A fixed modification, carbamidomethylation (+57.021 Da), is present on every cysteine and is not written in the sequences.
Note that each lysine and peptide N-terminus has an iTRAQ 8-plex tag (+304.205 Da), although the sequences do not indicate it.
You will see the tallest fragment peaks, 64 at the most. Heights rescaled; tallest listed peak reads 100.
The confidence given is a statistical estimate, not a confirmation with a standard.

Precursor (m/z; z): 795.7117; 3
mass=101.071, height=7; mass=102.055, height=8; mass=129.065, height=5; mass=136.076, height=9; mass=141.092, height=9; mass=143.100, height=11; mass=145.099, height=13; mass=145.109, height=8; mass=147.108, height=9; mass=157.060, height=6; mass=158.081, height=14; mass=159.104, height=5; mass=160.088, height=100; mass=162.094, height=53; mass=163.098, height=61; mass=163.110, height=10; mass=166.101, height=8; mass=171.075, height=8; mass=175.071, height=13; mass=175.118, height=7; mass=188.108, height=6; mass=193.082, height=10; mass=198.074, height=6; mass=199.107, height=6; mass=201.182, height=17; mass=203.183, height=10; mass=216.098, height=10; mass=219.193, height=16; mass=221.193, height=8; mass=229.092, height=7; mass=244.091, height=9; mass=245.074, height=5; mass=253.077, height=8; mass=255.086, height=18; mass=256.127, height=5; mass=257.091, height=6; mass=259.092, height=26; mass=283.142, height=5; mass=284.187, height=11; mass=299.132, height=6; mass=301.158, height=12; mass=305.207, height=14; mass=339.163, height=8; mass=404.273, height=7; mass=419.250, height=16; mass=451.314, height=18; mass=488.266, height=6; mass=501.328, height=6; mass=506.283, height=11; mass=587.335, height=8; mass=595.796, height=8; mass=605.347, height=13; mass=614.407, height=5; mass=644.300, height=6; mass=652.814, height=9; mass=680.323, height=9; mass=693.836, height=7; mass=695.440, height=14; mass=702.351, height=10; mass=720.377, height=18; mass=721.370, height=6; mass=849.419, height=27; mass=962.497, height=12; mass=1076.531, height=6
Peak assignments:
y2	193.082
b1	419.250
b2	506.283
b3	605.347
b4	720.377
b5	849.419
b6	962.497
b7	1076.531
y2-H2O	175.071
b2-H2O	488.266
b3-H2O	587.335
imm Q	101.071
imm E	102.055
whole tag	305.207
Shortlist:
1. NSVDELNNNVEAVSQTSSSS [good]
Chemical formula: C88[13C]7H157N28[15N]O42 | Monoisotopic mass: 2384.1246 Da | Mass error: -4.8 ppm | Share of listed intensity explained: 21% | Bonds covered: 8 of 19 | Source protein: Fibrinogen beta chain (FGB, P02675) | Residues: 125-144 | Protein's organism: Homo sapiens | Neutral mass: 2384.113 Da | Residues the ladder does not order: N8-S18

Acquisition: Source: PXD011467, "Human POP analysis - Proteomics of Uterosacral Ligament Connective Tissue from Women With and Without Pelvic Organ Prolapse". The sample material stems from Homo sapiens. The study looks for proteins that differ in uterosacral ligament connective tissue between women with pelvic organ prolapse and control women. Tissue from four prolapse patients and four controls was labelled with iTRAQ, and the labelled samples were pooled and analysed together; candidates were checked by western blot. Experimental condition: material: uterosacral ligament connective tissue. Enzyme used for proteolysis: trypsin. Mass spectrometer used: Q Exactive.